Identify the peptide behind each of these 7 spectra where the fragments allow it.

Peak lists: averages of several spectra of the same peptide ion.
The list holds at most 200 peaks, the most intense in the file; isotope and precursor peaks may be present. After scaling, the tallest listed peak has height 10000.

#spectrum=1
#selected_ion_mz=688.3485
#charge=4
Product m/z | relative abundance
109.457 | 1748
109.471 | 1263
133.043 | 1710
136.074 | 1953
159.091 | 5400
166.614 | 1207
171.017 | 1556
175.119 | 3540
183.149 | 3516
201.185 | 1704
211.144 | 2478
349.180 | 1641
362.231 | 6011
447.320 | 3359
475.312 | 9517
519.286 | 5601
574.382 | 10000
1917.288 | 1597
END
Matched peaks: y1 +R = 175.119, y3 +SS = 349.180, y5 +GL = 519.286, b1 +[+304.2054]-G = 362.231, b2 +L = 475.312, b3 +V = 574.382, a2 = 447.320, int(PL-CO) = 183.149, int(PL) = 211.144, C(cam) immonium = 133.043, W immonium = 159.091
Peptide candidates:
1) [+304.2054]-GLVPLVGSN[+0.9840]NESWC[+57.0215]QGLDGLSSR, very weak, 35%
2) [+304.2054]-GLVPLVGSNN[+0.9840]ESWC[+57.0215]QGLDGLSSR, very weak, 35%
3) [+304.2054]-GLVPLVGSNNESWC[+57.0215]Q[+0.9840]GLDGLSSR, very weak, 20%
These differ only in where the modification sits.

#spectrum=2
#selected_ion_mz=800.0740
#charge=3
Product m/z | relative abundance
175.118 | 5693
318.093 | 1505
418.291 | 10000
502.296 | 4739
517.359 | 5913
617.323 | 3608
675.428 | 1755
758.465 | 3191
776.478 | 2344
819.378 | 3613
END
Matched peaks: y1 +R = 175.118, y4 +VVE = 502.296, y5 +D = 617.323, y7 +SD = 819.378, b1 +[+304.2054]-L = 418.291, b2 +V = 517.359, b4 +TG = 675.428, b5 +T = 776.478, b5-H2O = 758.465, int(SDD) = 318.093
Peptide candidates:
1) [+304.2054]-LVTGTVDQSGGM[+15.9949]LSDDVVER, strong, 90%
Modified residues: an iTRAQ 8-plex tag on the N-terminus and oxidation on M12 | Theoretical neutral mass: 2397.2000 Da | Intensity explained: 100%

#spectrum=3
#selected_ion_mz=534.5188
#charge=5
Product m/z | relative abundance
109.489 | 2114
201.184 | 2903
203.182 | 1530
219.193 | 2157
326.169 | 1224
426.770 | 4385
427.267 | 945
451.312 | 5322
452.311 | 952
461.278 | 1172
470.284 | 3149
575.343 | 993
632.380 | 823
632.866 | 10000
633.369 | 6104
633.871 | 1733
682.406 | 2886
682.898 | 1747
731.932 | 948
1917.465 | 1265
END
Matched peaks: y1 +K[+304.2054] = 451.312, b2(2+) +[+304.2054]-K[+304.2054]D = 426.770, b3(2+) +S = 470.284, b6(2+) +PLD = 632.866, b7(2+) +V = 682.406, b8(2+) +V = 731.932, b3-H2O(2+) = 461.278, int(PLD) = 326.169, b2(2+) iso1 = 427.267, y1 iso1 = 452.311, b6(2+) iso1 = 633.369, b6(2+) iso2 = 633.871, b7(2+) iso1 = 682.898
Peptide candidates:
1) [+304.2054]-K[+304.2054]DSPLDVVVINDTGGVK[+304.2054], strong, 90%
Modified residues: an iTRAQ 8-plex tag on the N-terminus, an iTRAQ 8-plex tag on K1 and an iTRAQ 8-plex tag on K17 | Theoretical neutral mass: 2667.5575 Da | Intensity explained: 77%

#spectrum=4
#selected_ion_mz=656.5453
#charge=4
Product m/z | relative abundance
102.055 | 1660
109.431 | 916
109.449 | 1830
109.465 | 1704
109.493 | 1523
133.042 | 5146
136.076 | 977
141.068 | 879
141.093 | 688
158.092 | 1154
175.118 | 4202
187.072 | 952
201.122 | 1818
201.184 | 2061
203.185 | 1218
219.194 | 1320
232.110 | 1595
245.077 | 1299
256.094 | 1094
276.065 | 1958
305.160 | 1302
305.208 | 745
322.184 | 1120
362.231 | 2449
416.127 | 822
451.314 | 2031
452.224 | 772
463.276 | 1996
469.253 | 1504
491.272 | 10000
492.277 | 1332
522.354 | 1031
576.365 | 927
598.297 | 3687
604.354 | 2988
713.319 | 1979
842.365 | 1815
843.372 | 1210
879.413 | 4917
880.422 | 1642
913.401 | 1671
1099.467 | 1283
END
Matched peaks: y1 +R = 175.118, y2 +F = 322.184, y3 +F = 469.253, y4 +E = 598.297, y5 +D = 713.319, y6 +E = 842.365, y7 +A = 913.401, y9 +DA = 1099.467, b1 +[+304.2054]-G = 362.231, b2 +E = 491.272, b3 +I = 604.354, b5 +C[+57.0215]D = 879.413, y1-NH3 = 158.092, y2-NH3 = 305.160, y3-NH3 = 452.224, a2 = 463.276, a3 = 576.365, int(DA) = 187.072, int(ED) = 245.077, int(C[+57.0215]D) = 276.065, E immonium = 102.055, C(cam) immonium = 133.042, cleaved tag = 305.208, b2 iso1 = 492.277, y6 iso1 = 843.372, b5 iso1 = 880.422
Peptide candidates:
1) [+304.2054]-GEIC[+57.0215]DIN[+0.9840]GTC[+57.0215]VDAAEDEFFR, very strong, 99%
Modified residues: an iTRAQ 8-plex tag on the N-terminus, carbamidomethylation on C4, deamidation on N7 and carbamidomethylation on C10 | Theoretical neutral mass: 2622.1521 Da | Intensity explained: 74%

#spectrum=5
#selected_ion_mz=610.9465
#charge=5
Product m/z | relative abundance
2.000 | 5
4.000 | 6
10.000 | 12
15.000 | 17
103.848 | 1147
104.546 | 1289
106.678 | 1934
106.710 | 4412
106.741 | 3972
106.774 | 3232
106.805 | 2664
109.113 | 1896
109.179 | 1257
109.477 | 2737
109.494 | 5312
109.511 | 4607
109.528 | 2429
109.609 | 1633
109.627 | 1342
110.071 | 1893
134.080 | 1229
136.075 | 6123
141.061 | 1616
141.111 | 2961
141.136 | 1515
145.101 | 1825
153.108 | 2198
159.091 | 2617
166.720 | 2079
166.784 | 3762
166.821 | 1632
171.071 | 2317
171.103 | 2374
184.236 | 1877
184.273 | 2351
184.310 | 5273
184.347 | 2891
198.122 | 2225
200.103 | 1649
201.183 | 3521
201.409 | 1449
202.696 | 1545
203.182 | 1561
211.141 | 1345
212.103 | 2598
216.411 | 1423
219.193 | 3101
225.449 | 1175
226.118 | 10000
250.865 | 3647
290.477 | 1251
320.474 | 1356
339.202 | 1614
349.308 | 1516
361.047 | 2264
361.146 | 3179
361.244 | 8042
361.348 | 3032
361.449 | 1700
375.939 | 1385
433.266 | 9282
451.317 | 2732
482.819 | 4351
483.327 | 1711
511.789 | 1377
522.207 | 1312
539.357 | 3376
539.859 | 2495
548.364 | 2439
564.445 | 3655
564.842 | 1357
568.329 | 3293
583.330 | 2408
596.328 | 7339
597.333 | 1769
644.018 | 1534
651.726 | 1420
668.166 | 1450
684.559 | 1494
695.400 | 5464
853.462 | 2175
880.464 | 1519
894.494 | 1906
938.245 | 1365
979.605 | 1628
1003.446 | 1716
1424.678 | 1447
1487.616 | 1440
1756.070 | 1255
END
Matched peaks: y1 +K[+304.2054] = 451.317, y2 +P = 548.364, y5 +FQR = 979.605, y6(2+) +W = 583.330, y11(2+) = 853.462, b1 +[+304.2054]-Q = 433.266, b2 +Y = 596.328, b3 +V = 695.400, b5 +AQ = 894.494, a2 = 568.329, int(QIP) = 339.202, Y immonium = 136.075, W immonium = 159.091, b2 iso1 = 597.333
Peptide candidates:
1) [+304.2054]-QYVAQIPQLPNTEVWFQRPK[+304.2054], strong, 90%
Modified residues: an iTRAQ 8-plex tag on the N-terminus and an iTRAQ 8-plex tag on K20 | Theoretical neutral mass: 3049.6963 Da | Intensity explained: 23%

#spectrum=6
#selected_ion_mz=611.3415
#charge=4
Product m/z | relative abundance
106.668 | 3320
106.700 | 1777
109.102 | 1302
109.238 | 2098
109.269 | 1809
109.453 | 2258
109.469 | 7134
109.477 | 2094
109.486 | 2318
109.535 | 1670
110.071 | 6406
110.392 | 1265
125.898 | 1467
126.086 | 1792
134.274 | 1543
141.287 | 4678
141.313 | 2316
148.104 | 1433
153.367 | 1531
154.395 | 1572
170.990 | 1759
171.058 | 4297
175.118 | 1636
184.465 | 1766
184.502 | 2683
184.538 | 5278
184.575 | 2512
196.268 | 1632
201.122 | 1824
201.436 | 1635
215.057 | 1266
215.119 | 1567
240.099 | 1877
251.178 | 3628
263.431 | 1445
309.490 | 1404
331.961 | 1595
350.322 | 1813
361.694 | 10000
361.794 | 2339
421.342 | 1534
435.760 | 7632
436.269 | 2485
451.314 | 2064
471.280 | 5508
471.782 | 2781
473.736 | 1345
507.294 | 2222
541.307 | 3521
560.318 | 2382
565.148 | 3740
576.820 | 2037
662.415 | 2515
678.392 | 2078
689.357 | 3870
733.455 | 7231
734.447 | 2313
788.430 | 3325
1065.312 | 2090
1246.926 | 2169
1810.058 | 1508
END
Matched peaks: y1 +R = 175.118, y5 = 560.318, y6 +E = 689.357, y7 +V = 788.430, b3 +[+304.2054]-LML = 662.415, b4 +A = 733.455, b5(2+) +H = 435.760, b6(2+) +A = 471.280, b11(2+) = 678.392, y2-NH3 = 215.119, b8-H2O(2+) = 541.307, b9-H2O(2+) = 576.820, H immonium = 110.071, b5(2+) iso1 = 436.269, b6(2+) iso1 = 471.782, b4 iso1 = 734.447
Peptide candidates:
1) [+304.2054]-LMLAHAASAQGISVVEQVTGR, strong, 90%
Modified residues: an iTRAQ 8-plex tag on the N-terminus | Theoretical neutral mass: 2441.3367 Da | Intensity explained: 34%

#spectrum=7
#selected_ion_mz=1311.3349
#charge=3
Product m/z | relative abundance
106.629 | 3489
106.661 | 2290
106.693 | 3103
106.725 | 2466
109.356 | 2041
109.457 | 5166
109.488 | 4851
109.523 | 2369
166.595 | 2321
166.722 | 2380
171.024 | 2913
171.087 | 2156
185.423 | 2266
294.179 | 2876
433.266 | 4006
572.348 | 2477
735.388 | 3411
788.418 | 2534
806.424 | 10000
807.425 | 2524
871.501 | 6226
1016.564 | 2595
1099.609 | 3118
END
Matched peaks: y5 = 572.348, y8 +GLE = 871.501, y10 +LD = 1099.609, b1 +[+304.2054]-Q = 433.266, b4 +SQS = 735.388, b5 +A = 806.424, b7 +PL = 1016.564, b5-H2O = 788.418, b5 iso1 = 807.425
Peptide candidates:
1) [+304.2054]-QSQSAPLTVEEQIM[+15.9949]TIYTGTNGYLDGLEIGQVR, weak, 60%

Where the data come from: The sample derives from Arabidopsis thaliana. The spectra were recorded with HCD fragmentation.